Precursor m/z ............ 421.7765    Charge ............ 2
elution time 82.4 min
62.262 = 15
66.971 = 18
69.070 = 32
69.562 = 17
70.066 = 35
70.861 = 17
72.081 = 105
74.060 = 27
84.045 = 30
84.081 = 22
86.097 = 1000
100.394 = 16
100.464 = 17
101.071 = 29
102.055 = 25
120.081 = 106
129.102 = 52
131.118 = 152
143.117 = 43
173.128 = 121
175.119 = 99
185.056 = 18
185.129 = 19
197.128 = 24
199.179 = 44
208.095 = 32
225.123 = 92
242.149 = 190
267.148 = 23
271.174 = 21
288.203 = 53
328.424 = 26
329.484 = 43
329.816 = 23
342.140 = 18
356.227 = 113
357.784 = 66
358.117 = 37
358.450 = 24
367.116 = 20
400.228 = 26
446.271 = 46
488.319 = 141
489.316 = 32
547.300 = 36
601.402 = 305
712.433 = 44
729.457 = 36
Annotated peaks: y1 +R 175.119 | y2 +L 288.203 | y4 +SI 488.319 | y5 +L 601.402 | y6 +Q 729.457 | b2 +IQ 242.149 | y2-NH3 271.174 | y6-NH3 712.433 | y6-H2O^2+ 356.227 | b2-NH3 225.123 | Q-NH3 immonium 84.045 | L/I immonium 86.097 | Q immonium 101.071
ID: IQLSILR
Match confidence: confident, 99%
Mass error: -0.1 ppm; Bond coverage: 5 of 6; Species: Bacillus atrophaeus; Precursor neutral mass: 841.538 Da

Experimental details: Sample from Bacillus atrophaeus ATCC 9372. Experimental condition: strain: ATCC 9372; material: spores; extract: SDS-PAGE single band, trypsin digest. The peptides come from proteins digested with trypsin. Instrument = Q Exactive HF.